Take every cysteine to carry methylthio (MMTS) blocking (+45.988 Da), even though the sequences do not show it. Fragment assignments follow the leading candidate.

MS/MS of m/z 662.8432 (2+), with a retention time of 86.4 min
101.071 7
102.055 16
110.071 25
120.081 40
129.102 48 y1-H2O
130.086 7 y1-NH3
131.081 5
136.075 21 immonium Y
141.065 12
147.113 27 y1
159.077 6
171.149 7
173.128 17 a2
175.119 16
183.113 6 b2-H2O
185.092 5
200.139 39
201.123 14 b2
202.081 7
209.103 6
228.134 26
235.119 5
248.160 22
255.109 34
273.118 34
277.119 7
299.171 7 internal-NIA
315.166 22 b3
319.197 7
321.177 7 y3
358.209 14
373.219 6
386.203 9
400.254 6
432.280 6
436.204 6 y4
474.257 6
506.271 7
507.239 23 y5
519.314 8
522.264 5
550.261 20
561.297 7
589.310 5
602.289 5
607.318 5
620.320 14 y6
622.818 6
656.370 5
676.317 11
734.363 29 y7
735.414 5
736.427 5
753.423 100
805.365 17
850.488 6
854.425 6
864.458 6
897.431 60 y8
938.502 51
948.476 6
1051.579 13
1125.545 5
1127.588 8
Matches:
1. LSNIYNIADSSK	0.99
PTMs: none; Molecular formula: C57H93N15O21; Monoisotopic mass: 1323.6670 Da; Share of listed intensity explained: 31%; Bond coverage: 9 of 11; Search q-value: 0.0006; Protein match: Ribosome quality control complex subunit 2 (RQC2, Q12532); Position in protein: 26-37; Protein's organism: Saccharomyces cerevisiae; Order not shown by the fragments: L1-S2

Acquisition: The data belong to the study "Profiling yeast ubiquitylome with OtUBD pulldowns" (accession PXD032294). The material is from Saccharomyces cerevisiae. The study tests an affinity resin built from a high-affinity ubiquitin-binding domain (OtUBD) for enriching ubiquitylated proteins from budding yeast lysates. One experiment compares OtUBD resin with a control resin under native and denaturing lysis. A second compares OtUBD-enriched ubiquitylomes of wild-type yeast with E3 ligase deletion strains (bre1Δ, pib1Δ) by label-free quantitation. Digestion: trypsin. Data were collected on Q Exactive.